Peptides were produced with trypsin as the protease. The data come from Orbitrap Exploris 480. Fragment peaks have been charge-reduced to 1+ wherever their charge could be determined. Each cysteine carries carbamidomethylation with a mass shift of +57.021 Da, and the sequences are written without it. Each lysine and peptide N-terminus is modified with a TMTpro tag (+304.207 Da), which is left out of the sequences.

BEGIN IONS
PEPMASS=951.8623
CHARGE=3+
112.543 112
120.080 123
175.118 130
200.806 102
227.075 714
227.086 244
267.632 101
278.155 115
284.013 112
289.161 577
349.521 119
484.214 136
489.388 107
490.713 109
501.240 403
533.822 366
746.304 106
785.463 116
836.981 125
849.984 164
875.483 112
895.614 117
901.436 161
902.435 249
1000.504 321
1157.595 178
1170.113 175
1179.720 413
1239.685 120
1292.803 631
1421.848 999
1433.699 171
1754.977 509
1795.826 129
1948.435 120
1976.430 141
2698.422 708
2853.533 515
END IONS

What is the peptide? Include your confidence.
- AKEELIEFEGVVSEALPDNR - 90%

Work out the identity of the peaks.
120.080 (immonium F), 175.118 (y(1)), 289.161 (y(2)), 484.214 (y(4)-NH3), 501.240 (y(4)), 533.822 (b(4) 2+), 901.436 (y(8)), 1000.504 (y(9)), 1179.720 (b(5)), 1292.803 (b(6)), 1421.848 (b(7)), 1754.977 (b(10)), 2853.533 (precursor)

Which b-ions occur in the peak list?
b4, b5, b6, b7 and b10.

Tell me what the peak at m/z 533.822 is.
Peak m/z 533.822 -> b(4) 2+: the first 4 residues (AKEE), charge 2+.